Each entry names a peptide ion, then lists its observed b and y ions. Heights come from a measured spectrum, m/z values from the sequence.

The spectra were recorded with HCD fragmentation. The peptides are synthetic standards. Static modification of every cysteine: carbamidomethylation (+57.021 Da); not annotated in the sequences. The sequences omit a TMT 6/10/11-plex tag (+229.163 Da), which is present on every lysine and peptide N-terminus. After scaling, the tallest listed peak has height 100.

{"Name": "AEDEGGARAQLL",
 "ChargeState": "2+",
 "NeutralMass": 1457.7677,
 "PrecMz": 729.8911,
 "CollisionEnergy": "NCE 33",
 "mz": [132.102,245.186,301.207,373.245,430.250,508.254,543.773,545.277,600.383,607.802,664.344,671.420,674.319,731.341,785.463,788.362,859.399,914.505,1029.532,1158.575],
 "int": [3,10,28,2,25,36,10,100,3,41,41,3,36,11,36,18,13,67,18,15],
 "ann": ["y1","y2","b1","y3","b2","b8^2","b9^2","b3","y5","b10^2","b11^2","y6","b4","b5","y8","b6","b7","y9","y10","y11"]}

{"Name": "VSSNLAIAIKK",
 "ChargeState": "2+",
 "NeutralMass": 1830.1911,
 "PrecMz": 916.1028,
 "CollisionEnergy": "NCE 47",
 "mz": [329.239,376.276,416.271,503.303,617.346,730.430,733.534,801.467,846.618,914.551,917.655,985.588,1101.776],
 "int": [79,58,42,37,100,61,26,68,7,23,12,12,5],
 "ann": ["b1","y1","b2","b3","b4","b5","y2","b6","y3","b7","y4","b8","y6"]}

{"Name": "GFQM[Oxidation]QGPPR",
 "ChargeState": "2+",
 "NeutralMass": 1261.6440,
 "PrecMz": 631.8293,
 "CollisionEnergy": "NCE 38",
 "mz": [175.119,287.192,369.224,426.246,434.260,554.305,562.319,894.434],
 "int": [50,50,50,50,50,50,100,50],
 "ann": ["y1","b1","y3","y4","b2","y5","b3","b6"]}

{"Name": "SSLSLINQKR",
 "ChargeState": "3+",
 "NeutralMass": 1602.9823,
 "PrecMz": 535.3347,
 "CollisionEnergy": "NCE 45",
 "mz": [175.119,266.692,317.202,330.721,387.743,404.234,444.285,500.827,517.318,532.377,544.343,600.885,604.350,644.401,660.435,715.443,717.434,774.478,830.518,887.562,944.561,1000.646,1072.620,1087.678],
 "int": [48,2,16,2,3,31,4,2,45,2,5,4,100,9,3,13,42,12,10,9,8,6,3,12],
 "ann": ["y1","y2^2","b1","y3^2","y4^2","b2","y5^2","y6^2","b3","y2","y7^2","y8^2","b4","y9^2","y3","b9^2","b5","y4","b6","y5","b7","y6","b8","y7"]}

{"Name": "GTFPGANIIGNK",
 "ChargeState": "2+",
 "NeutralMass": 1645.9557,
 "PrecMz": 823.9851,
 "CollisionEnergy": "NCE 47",
 "mz": [287.192,376.276,388.239,490.319,508.309,535.308,547.340,632.361,660.424,689.382,760.419,773.508,874.462,987.546,1112.662],
 "int": [54,28,100,12,12,58,35,3,17,19,12,4,27,4,2],
 "ann": ["b1","y1","b2","y2","y8^2","b3","y3","b4","y4","b5","b6","y5","b7","b8","y9"]}

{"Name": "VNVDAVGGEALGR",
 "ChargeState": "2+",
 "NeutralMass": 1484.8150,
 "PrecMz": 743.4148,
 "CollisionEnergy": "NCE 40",
 "mz": [175.119,232.140,329.239,345.224,416.262,443.282,542.350,545.304,602.326,657.377,659.347,728.414,758.416,827.482,829.453,884.504,941.525,944.480,1043.548,1070.568,1141.605,1157.591],
 "int": [45,13,42,7,43,50,13,4,7,75,21,59,11,19,100,9,16,18,11,18,9,24],
 "ann": ["y1","y2","b1","y3","y4","b2","b3","y5","y6","b4","y7","b5","y8","b6","y9","b7","b8","y10","y11","b9","b10","y12"]}